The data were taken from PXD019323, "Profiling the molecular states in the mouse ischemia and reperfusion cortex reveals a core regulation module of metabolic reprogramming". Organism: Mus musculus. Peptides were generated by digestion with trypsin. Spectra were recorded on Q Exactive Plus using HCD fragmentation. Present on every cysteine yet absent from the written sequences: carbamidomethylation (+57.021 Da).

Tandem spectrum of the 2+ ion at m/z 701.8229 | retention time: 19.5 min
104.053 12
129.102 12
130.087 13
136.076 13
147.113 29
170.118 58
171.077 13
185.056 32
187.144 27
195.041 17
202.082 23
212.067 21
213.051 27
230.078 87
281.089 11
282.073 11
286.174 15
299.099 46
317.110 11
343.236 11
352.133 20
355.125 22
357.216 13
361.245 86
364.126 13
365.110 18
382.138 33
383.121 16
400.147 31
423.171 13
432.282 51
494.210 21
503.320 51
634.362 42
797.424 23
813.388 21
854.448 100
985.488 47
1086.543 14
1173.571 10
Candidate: DNSTMGYMAAK[+86.0368]K
Confidence: good, 90%
Alternative assignments: none in contention
Modifications: hydroxyisobutyrylation on K11; Calculated mass: 1401.6268 Da; Precursor mass error: +3.1 ppm; Explained intensity: 71%; Cleavages seen: 10 of 11; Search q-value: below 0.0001; Residues whose order the peaks leave open: D1-N2
Peak annotations: {"M immonium": 104.053, "y1-H2O+": 129.102, "y1-NH3+": 130.087, "Y immonium": 136.076, "y1+": 147.113, "a2+": 202.082, "b2-H2O+": 212.067, "b2-NH3+": 213.051, "b2+": 230.078, "b3-H2O+": 299.099, "b3+": 317.110, "y2-H2O+": 343.236, "MGY internal": 352.133, "AAK[+86.0368] internal": 357.216, "y2+": 361.245, "b4-H2O+": 400.147, "GYMA internal": 423.171, "y3+": 432.282, "y4+": 503.320, "y5+": 634.362, "y6+": 797.424, "y7+": 854.448, "y8+": 985.488, "y9+": 1086.543, "y10+": 1173.571}